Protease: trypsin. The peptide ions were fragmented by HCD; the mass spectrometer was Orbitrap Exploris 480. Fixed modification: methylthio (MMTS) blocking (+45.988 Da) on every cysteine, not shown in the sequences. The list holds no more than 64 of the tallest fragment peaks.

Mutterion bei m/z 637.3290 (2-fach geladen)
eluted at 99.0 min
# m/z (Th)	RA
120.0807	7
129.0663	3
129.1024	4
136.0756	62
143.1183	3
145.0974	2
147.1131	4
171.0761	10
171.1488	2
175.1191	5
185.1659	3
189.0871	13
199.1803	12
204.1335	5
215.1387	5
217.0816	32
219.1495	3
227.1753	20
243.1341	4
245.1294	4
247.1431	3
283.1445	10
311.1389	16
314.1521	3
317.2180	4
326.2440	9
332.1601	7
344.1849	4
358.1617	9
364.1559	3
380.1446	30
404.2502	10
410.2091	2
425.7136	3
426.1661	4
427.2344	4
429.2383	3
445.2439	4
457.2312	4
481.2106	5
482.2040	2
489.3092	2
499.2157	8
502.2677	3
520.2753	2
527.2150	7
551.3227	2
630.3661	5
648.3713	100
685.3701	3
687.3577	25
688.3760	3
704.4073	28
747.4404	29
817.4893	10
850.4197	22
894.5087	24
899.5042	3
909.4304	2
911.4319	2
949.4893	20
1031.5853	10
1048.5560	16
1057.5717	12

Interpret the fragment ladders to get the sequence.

The neutral mass calculated from the precursor m/z 637.3290 and charge 2+ is 1272.643 Da.

y series, C-terminal end first, starting from the mass of water plus a proton (19.018):
y1 147.1131: +128.0953 = K
y2 204.1335: +57.0204 = G
y3 317.2180: +113.0845 = L/I
y4 404.2502: +87.0322 = S
y5 551.3227: +147.0725 = F
y6 648.3713: +97.0486 = P
y7 747.4404: +99.0691 = V
y8 894.5087: +147.0683 = F
y9 1057.5717: +163.0630 = Y
Remaining mass between the last y ion and MH+: 216.08 = a gap (could be D + T, or E + S, in either order)

b ions read from the N-terminal end; the starting point is a proton (1.007):
b2 217.0816: +216.0743 = a gap (could be D + T, or E + S, in either order)
b3 380.1446: +163.0630 = Y
b4 527.2150: +147.0704 = F

The steps fix <216.0743>YFVPFSLGK, where a mass stands for residues that they leave open. L stands for leucine or isoleucine, which have the same mass.

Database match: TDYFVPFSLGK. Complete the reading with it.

- TD: calculated 216.075, observed 216.0743
The whole peptide comes to 1272.639 Da, against 1272.643 measured.

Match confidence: very strong
Identified fragments:
m/z 147.1131: y(1)
m/z 204.1335: y(2)
m/z 317.2180: y(3)
m/z 404.2502: y(4)
m/z 551.3227: y(5)
m/z 648.3713: y(6)
m/z 747.4404: y(7)
m/z 894.5087: y(8)
m/z 1057.5717: y(9)
m/z 217.0816: b(2)
m/z 380.1446: b(3)
m/z 527.2150: b(4)
m/z 129.1024: y(1)-H2O
m/z 630.3661: y(6)-H2O
m/z 189.0871: a(2)
m/z 499.2157: a(4)
m/z 219.1495: FV-CO internal
m/z 245.1294: PF internal
m/z 247.1431: FV internal
m/z 283.1445: YF-CO internal
m/z 311.1389: YF internal
m/z 314.1521: PFS-H2O internal
m/z 332.1601: PFS internal
m/z 410.2091: YFV internal
m/z 426.1661: DYF internal
m/z 445.2439: PFSL internal
m/z 502.2677: PFSLG internal
m/z 120.0807: immonium F
m/z 136.0756: immonium Y
Probable co-eluting peptide: LLVVYPWTQR (2+, m/z 637.87): y(1) 175.1191, b(2) 227.1753, b(3) 326.2440, y(5) 687.3577, y(6) 850.4197, y(7) 949.4893, y(8) 1048.5560